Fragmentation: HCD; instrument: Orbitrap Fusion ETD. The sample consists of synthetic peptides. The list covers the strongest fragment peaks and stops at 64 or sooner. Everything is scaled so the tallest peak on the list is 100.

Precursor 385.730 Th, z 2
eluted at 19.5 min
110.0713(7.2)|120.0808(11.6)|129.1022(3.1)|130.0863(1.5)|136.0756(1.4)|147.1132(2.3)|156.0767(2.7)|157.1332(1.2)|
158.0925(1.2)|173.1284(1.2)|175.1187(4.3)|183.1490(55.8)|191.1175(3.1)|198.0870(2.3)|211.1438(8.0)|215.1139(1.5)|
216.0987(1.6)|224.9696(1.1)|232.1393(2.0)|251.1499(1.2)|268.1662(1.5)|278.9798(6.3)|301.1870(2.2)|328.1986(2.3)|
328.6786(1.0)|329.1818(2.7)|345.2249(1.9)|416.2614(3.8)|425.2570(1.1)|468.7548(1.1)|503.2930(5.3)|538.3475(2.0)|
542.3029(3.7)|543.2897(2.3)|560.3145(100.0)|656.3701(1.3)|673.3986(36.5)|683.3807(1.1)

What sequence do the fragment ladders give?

Taking the precursor at m/z 385.730 with its charge of 2+, we get a neutral mass of 769.445 Da.

y ions in order from the C-terminus, measured from water plus a proton (19.018):
y1 175.1187: +156.1009 = R
y2 232.1393: +57.0206 = G
y3 345.2249: +113.0856 = L/I
y4 416.2614: +71.0365 = A
y5 503.2930: +87.0316 = S
y6 560.3145: +57.0215 = G
y7 673.3986: +113.0841 = L/I
Between the last y ion and the whole peptide (MH+): 97.05 = P

The b ions, taken from the N-terminus, build up from a proton (1.007):
b2 211.1438: +210.1365 = a gap that could be L/I + P
b3 268.1662: +57.0224 = G

Spectrum assigned to PIGSAIGR (calc. 769.445 Da). Caveat: nothing in these steps tells L from I.

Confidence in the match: 0.99
Marked peaks:
158.0925,y1-NH3
175.1187,y1
183.1490,a2
198.0870,internal GSA-H2O
211.1438,b2
215.1139,y2-NH3
216.0987,internal GSA
232.1393,y2
268.1662,b3
328.1986,y3-NH3
329.1818,internal IGSA
345.2249,y3
416.2614,y4
503.2930,y5
542.3029,y6-H2O
543.2897,y6-NH3
560.3145,y6
656.3701,y7-NH3
673.3986,y7